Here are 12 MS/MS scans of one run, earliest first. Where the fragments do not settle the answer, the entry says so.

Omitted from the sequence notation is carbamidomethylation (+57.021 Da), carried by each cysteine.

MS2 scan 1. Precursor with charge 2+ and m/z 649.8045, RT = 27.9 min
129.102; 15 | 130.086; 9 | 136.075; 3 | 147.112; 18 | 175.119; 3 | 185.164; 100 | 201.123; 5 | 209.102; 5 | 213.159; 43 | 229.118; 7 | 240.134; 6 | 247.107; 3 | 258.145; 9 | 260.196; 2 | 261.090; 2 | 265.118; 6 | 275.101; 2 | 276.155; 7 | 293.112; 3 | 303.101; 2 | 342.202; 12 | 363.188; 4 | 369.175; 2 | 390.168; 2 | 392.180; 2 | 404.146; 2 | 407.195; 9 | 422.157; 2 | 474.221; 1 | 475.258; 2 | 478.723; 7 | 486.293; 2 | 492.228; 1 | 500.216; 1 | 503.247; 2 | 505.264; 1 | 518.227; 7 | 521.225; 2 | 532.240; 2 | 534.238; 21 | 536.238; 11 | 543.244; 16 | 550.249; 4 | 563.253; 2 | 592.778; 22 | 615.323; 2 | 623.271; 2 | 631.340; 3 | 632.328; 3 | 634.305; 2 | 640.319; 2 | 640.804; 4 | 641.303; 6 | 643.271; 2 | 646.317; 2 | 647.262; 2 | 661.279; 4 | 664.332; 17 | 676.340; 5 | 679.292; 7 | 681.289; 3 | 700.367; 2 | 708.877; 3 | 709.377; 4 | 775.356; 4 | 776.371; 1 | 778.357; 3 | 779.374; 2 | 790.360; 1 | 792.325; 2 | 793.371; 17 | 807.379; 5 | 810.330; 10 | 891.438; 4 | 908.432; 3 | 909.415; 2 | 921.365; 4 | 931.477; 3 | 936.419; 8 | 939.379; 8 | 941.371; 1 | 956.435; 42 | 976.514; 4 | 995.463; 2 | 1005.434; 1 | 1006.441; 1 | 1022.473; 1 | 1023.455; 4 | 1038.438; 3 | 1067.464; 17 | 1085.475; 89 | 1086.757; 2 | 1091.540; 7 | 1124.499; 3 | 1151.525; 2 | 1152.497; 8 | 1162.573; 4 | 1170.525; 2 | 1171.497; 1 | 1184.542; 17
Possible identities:
- RNYELMESEK [probable, 90%]
Mass error: -2.2 ppm | Bonds covered: 6 of 9
Matched peaks:
ion	m/z
y1+	147.112
y2+	276.155
y3+	363.188
y4+	492.228
y5+	623.271
b4+	563.253
b5+	676.340
b6+	807.379
b7+	936.419
b8+	1023.455
b9+	1152.497
y1-H2O+	129.102
y1-NH3+	130.086
y2-H2O+	258.145
y4-H2O+	474.221
y9-H2O+	1124.499
b6-NH3+	790.360
a7+	908.432
a8+	995.463
parent-H2O++	640.804
Y immonium	136.075
parent-H2O++ isotope	641.303
Probable co-eluting peptide: IVEYEKEMEK/2 at m/z 649.32, with b2+ 213.159, b3+ 342.202, y3+ 407.195, b4+ 505.264, y4+ 536.238, b5+ 634.305, y5+ 664.332, y6+ 793.371, b7+ 891.438, y7+ 956.435, y8+ 1085.475, b9+ 1151.525, y9+ 1184.542

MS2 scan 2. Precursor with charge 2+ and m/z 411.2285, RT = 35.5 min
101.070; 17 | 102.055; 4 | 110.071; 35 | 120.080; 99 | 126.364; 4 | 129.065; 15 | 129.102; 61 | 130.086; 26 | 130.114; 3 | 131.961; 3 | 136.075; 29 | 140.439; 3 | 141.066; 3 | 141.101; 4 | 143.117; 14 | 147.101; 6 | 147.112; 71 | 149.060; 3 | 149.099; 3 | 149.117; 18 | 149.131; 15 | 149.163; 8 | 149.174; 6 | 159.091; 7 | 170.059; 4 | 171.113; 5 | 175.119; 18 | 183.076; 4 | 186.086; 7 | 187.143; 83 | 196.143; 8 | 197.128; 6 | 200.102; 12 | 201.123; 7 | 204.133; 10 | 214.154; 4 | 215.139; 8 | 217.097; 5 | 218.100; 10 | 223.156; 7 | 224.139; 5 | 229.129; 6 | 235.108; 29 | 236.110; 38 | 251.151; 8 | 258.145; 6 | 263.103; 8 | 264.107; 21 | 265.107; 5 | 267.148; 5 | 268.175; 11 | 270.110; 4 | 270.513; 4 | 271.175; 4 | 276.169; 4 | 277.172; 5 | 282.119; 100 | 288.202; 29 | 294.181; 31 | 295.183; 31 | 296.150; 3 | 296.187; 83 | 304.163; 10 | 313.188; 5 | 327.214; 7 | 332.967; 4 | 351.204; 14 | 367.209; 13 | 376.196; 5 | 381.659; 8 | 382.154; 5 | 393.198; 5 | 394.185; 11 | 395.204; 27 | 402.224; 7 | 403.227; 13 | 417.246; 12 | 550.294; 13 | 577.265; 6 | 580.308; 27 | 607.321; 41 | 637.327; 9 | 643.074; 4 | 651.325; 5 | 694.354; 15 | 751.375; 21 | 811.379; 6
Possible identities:
- TLGAGAFGK [confident, 98%]
Mass error: -2.3 ppm | Bonds covered: 5 of 8
Matched peaks:
ion	m/z
y1+	147.112
y2+	204.133
y3+	351.204
y6+	550.294
y7+	607.321
y7++	304.163
b2+	215.139
y1-H2O+	129.102
y1-NH3+	130.086
b2-H2O+	197.128
a2+	187.143
parent-H2O++	402.224
internal GAG	186.086
internal AGA	200.102
F immonium	120.080

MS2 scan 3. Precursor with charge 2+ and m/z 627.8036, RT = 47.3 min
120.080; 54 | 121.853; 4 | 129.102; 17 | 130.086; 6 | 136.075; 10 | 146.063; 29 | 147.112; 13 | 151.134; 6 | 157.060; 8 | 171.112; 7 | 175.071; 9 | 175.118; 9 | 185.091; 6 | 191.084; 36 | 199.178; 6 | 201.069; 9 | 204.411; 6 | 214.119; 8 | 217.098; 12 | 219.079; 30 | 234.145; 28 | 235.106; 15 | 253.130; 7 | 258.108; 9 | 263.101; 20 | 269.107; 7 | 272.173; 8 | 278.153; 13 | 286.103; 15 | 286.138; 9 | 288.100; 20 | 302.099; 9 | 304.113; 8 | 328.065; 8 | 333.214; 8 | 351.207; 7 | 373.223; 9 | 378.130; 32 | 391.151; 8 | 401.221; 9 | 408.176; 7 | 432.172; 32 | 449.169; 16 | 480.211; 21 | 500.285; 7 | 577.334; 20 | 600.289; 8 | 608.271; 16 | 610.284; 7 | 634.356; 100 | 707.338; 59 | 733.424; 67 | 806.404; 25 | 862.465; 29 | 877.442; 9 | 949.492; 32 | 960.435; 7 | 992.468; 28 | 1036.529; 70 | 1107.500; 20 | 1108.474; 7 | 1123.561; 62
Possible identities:
- MSSSEVGPFVSK [confident, 99%]
Mass error: -2.8 ppm | Bonds covered: 10 of 11
Matched peaks:
ion	m/z
y1+	147.112
y2+	234.145
y3+	333.214
y5+	577.334
y6+	634.356
y7+	733.424
y8+	862.465
y9+	949.492
y10+	1036.529
y11+	1123.561
b2+	219.079
y1-H2O+	129.102
y1-NH3+	130.086
b2-H2O+	201.069
b3-H2O+	288.100
a2+	191.084
internal SS-H2O	157.060
internal SS	175.071
internal SSE-H2O	286.103
internal EVG	286.138
internal SSE	304.113
internal VGPF	401.221
F immonium	120.080
Probable co-eluting peptide: FDDAVVQSDMK/2 at m/z 627.79, with b2+ 263.101, y2+ 278.153, b3+ 378.130, b4+ 449.169, y4+ 480.211, y5+ 608.271, y6+ 707.338, y7+ 806.404, y8+ 877.442, y9+ 992.468, y10+ 1107.500

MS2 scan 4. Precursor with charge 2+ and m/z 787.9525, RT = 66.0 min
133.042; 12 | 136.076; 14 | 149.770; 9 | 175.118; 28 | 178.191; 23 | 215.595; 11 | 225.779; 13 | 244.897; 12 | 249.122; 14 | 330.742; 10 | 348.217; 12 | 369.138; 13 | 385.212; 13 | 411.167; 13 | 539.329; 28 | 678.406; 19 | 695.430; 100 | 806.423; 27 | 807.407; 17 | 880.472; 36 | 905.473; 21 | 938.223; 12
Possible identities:
- LPSSLLGPDPRPGLR [possible, 60%]
- something else [possible, 40%]
Matched peaks:
ion	m/z
y1+	175.118
y6+	695.430
b4+	385.212
b9+	880.472
y6-NH3+	678.406

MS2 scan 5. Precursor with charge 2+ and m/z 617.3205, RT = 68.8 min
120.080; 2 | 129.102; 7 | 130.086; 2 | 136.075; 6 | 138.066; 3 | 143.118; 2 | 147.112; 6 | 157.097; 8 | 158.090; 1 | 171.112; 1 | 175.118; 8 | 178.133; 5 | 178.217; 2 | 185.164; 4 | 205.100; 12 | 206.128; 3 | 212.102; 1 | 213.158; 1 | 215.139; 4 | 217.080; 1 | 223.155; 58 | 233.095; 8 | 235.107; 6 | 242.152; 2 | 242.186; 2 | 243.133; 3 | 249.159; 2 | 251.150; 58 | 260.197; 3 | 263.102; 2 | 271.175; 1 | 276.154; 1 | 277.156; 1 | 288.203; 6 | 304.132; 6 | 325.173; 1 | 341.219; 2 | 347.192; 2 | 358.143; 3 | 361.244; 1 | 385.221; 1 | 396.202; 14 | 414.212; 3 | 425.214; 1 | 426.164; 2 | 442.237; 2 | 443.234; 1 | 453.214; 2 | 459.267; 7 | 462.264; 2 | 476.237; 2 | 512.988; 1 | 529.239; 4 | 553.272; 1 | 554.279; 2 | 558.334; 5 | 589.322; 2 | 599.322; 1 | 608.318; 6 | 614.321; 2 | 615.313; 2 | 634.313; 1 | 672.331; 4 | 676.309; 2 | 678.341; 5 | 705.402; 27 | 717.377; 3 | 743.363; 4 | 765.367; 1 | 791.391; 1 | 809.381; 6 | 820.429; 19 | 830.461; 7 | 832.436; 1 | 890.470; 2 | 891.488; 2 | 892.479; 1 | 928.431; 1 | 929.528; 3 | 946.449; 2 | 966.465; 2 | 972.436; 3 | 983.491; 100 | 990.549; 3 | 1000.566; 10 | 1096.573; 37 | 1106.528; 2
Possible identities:
- HLYDFVGNIR [confident, 99%]
Mass error: -3.0 ppm | Bonds covered: 8 of 9
Matched peaks:
ion	m/z
y1+	175.118
y2+	288.203
y4+	459.267
y5+	558.334
y6+	705.402
y7+	820.429
y8+	983.491
y9+	1096.573
b2+	251.150
b3+	414.212
b4+	529.239
b5+	676.309
y1-NH3+	158.090
y2-NH3+	271.175
y3-NH3+	385.221
y4-NH3+	442.237
y8-NH3+	966.465
b3-H2O+	396.202
b8-H2O+	928.431
a2+	223.155
parent-H2O++	608.318
internal VG-CO	129.102
internal VG	157.097
internal DF-CO	235.107
internal LY-CO	249.159
internal DF	263.102
internal LY	277.156
internal YDF	426.164
F immonium	120.080
Y immonium	136.075

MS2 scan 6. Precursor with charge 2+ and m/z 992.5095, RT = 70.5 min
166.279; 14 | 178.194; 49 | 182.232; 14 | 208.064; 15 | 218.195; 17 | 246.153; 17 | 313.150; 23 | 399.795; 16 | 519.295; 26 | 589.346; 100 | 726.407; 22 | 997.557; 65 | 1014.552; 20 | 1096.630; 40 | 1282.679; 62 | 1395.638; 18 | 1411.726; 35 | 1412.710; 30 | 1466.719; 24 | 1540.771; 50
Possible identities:
- TTQLEEGEVGTLHPVFAR [probable, 90%]
Mass error: -0.9 ppm | Bonds covered: 8 of 17
Matched peaks:
ion	m/z
y2+	246.153
y5+	589.346
y6+	726.407
y9+	997.557
y10+	1096.630
y12+	1282.679
y13+	1411.726
y14+	1540.771
b3-H2O+	313.150

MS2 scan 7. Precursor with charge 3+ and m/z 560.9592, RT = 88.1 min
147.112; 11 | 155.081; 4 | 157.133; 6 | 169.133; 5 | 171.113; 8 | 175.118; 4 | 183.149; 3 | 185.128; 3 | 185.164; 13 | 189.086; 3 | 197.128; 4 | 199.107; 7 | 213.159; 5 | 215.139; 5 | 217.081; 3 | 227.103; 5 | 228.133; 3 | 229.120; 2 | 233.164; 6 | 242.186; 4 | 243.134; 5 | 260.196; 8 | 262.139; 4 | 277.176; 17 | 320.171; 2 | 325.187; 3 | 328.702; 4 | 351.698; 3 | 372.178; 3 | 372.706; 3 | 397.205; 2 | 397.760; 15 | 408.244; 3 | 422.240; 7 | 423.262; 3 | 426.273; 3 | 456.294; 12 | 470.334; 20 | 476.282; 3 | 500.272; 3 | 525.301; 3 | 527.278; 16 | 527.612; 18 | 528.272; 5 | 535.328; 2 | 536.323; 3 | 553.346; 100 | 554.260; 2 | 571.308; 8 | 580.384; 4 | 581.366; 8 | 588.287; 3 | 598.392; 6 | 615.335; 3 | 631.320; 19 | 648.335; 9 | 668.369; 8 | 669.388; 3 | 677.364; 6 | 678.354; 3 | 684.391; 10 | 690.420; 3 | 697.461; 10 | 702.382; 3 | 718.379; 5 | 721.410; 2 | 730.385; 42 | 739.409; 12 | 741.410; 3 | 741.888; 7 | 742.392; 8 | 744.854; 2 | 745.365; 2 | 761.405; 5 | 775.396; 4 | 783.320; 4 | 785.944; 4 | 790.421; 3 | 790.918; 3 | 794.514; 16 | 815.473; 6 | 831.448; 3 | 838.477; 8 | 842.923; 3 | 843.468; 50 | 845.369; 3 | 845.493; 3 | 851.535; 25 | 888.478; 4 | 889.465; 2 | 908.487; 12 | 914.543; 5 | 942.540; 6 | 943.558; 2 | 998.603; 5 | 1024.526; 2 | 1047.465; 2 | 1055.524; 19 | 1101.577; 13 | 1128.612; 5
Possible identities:
- TPEGLKPLDCFYLK [probable, 90%]
Mass error: -2.1 ppm | Bonds covered: 7 of 13
Matched peaks:
ion	m/z
y1+	147.112
y2+	260.196
y3+	423.262
y8+	1055.524
y8++	528.272
y11++	677.364
y12++	741.888
y13++	790.421
y13+++	527.278
b2+	199.107
y2-H2O+	242.186
y11-H2O++	668.369
a2+	171.113
y13+++ isotope	527.612
y12++ isotope	742.392
y13++ isotope	790.918
Probable co-eluting peptide: IAKEEIFGPVQPILK/3 at m/z 561.33, with b2+ 185.128, y4+ 470.334, b5+ 571.308, y5+ 598.392, b6+ 684.391, y6+ 697.461, y7+ 794.514, y8+ 851.535, b8+ 888.478, y9+ 998.603

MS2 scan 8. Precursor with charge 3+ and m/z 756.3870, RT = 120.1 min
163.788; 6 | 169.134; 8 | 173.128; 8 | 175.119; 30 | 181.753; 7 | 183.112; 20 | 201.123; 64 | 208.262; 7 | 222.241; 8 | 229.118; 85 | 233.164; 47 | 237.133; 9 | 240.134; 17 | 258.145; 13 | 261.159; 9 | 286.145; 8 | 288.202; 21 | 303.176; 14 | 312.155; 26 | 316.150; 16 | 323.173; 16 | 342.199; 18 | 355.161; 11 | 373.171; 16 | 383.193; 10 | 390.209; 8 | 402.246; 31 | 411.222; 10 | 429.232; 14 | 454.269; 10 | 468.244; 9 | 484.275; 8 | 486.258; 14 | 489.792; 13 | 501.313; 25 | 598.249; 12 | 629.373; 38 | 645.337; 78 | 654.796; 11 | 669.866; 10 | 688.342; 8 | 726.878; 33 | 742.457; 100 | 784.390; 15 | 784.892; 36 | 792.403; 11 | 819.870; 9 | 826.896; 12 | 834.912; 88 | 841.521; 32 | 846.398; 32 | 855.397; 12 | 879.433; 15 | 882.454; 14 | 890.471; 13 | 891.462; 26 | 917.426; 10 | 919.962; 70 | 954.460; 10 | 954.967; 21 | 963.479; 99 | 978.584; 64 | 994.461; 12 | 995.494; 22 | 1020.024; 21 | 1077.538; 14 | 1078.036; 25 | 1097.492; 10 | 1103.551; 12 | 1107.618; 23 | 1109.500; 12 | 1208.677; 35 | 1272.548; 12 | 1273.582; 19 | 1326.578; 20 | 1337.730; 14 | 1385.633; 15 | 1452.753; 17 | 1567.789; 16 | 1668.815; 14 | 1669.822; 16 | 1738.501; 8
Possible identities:
- LDLSGLTDDETEHVLQVVQR [confident, 99%]
Mass error: -2.2 ppm | Bonds covered: 19 of 19
Matched peaks:
ion	m/z
y1+	175.119
y2+	303.176
y3+	402.246
y4+	501.313
y5+	629.373
y6+	742.457
y7+	841.521
y8+	978.584
y8++	489.792
y9+	1107.618
y10+	1208.677
y11+	1337.730
y12+	1452.753
y12++	726.878
y13+	1567.789
y13++	784.390
y14+	1668.815
y14++	834.912
y15++	891.462
y16++	919.962
y17++	963.479
y18++	1020.024
y19++	1077.538
b2+	229.118
b3+	342.199
b4+	429.232
b5+	486.258
y15-H2O++	882.454
y17-H2O++	954.460
y17-NH3++	954.967
b4-H2O+	411.222
b5-H2O+	468.244
a2+	201.123
internal HV	237.133
internal LSG-H2O	240.134
internal LSG	258.145
internal DLS	316.150
internal DLSG	373.171
y19++ isotope	1078.036
y14+ isotope	1669.822

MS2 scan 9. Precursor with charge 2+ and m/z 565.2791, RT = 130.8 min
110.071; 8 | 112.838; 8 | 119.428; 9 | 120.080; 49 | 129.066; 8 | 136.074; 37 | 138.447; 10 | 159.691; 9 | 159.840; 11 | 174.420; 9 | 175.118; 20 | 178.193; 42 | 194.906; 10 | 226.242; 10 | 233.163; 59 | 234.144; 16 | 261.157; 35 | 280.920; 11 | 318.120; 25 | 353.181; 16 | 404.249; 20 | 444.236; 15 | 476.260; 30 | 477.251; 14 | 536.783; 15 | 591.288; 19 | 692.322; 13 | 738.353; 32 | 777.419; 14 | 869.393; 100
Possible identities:
- FLMFDMGLR [confident, 99%]
Mass error: -2.1 ppm | Bonds covered: 5 of 8
Matched peaks:
ion	m/z
y1+	175.118
y4+	476.260
y5+	591.288
y6+	738.353
y7+	869.393
b2+	261.157
a2+	233.163
F immonium	120.080

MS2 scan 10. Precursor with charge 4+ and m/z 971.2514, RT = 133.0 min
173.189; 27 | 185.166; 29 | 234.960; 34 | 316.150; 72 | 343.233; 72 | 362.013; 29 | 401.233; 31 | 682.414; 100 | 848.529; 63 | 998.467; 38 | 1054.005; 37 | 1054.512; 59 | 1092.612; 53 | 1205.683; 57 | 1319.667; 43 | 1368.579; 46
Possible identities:
- LSDIPLKPEVLAEDGVVLDSEDEVDSAVQHPELPVK [possible, 60%]
- something else [possible, 40%]
Matched peaks:
ion	m/z
y3+	343.233
y6+	682.414
y19++	1054.005
b3+	316.150
b10+	1092.612
y7-H2O++	401.233
y19++ isotope	1054.512

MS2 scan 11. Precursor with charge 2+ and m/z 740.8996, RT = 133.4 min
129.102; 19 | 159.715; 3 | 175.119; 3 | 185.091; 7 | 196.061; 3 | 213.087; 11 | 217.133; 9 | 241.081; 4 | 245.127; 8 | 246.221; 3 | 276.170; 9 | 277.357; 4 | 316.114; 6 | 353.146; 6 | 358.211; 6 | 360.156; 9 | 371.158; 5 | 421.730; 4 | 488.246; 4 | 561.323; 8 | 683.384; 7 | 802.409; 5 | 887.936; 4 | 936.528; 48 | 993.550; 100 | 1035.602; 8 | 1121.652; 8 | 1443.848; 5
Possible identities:
- IMDWRPRHLTR [probable, 90%]
Mass error: -2.3 ppm | Bonds covered: 4 of 10
Matched peaks:
ion	m/z
y1+	175.119
y2+	276.170
y8+	1121.652
y8++	561.323
b2+	245.127
b3+	360.156
a2+	217.133

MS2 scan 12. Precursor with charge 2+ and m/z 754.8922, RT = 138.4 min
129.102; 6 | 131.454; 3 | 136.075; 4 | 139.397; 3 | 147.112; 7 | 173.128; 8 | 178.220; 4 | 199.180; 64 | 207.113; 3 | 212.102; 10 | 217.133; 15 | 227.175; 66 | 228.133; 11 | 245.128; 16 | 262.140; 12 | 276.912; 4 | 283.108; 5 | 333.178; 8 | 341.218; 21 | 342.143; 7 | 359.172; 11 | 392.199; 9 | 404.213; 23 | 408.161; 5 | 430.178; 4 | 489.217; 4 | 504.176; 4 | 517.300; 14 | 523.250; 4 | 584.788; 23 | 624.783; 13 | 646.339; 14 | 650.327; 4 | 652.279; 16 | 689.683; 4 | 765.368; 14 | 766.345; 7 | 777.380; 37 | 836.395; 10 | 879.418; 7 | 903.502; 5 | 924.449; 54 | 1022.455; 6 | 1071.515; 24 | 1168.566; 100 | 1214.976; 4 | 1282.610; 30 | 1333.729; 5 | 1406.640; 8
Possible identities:
- ILNPFFMEIAADK [confident, 99%]
Mass error: -3.1 ppm | Bonds covered: 11 of 12
Matched peaks:
ion	m/z
y1+	147.112
y2+	262.140
y3+	333.178
y4+	404.213
y5+	517.300
y6+	646.339
y7+	777.380
y8+	924.449
y9+	1071.515
y10+	1168.566
y10++	584.788
y11+	1282.610
b2+	227.175
b3+	341.218
y1-H2O+	129.102
a2+	199.180
internal NP	212.102
internal PF-CO	217.133
internal LN	228.133
internal PF	245.128
internal NPF	359.172
internal PFF	392.199
internal FME	408.161
internal PFFME	652.279
internal PFFMEI	765.368

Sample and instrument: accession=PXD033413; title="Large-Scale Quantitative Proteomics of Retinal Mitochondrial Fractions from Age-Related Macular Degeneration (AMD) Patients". The sample analysed here came from Homo sapiens. Label-free quantitative proteomics of organelle (mitochondria)-enriched fractions of retinal pigment epithelium from human donor eyes, comparing donors without AMD (Minnesota Grading System stage 1) with donors with early AMD (stage 2). The aim is to find dysregulation of the RPE mitochondrial proteome during the transition from healthy aging to early AMD. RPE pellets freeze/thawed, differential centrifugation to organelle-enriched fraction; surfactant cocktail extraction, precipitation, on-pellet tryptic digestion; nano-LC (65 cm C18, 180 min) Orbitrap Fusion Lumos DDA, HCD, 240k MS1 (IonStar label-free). Recorded for this sample: material: retinal pigment epithelium, organelle-enriched fraction; clinical group: no AMD (Minnesota Grading System stage 1). The digesting enzyme was trypsin. Recorded on Orbitrap Fusion Lumos.